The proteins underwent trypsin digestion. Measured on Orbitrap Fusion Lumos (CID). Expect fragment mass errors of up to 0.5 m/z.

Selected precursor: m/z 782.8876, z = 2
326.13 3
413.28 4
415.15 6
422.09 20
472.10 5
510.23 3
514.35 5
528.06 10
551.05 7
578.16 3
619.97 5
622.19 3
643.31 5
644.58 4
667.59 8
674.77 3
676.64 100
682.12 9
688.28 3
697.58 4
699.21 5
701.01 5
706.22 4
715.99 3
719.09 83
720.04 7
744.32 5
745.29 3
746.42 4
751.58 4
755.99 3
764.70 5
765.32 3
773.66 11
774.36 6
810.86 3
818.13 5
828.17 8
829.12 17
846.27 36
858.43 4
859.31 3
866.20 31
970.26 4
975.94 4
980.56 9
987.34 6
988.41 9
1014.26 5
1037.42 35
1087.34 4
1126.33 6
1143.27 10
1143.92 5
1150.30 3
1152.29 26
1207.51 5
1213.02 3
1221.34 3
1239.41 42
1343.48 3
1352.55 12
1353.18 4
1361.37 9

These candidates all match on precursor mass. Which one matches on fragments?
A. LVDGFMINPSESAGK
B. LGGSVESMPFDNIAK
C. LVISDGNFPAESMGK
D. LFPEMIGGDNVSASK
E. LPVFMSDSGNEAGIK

Answer C: LVISDGNFPAESMGK. b and y ions that find a matching peak: 5 for A, 2 for B, 20 for C, 2 for D and 1 for E.

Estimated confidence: secure
Fragment matches:
mz,ion
676.64,y13++
719.09,y7
1239.41,y12
846.27,b8
1037.42,y10
866.20,y8
1152.29,y11
422.09,y4
829.12,b8-NH3
1352.55,y13
773.66,parent-H2O++
1143.27,b11
528.06,b5
1361.37,b13
682.12,b7-NH3
980.56,y9
667.59,y13-H2O++
828.17,b8-H2O
551.05,y5
720.04,y7 isotope
1126.33,b11-NH3
1014.26,b10
699.21,b7
413.28,b4
326.13,b3
1343.48,b13-H2O
1221.34,y12-H2O
622.19,y6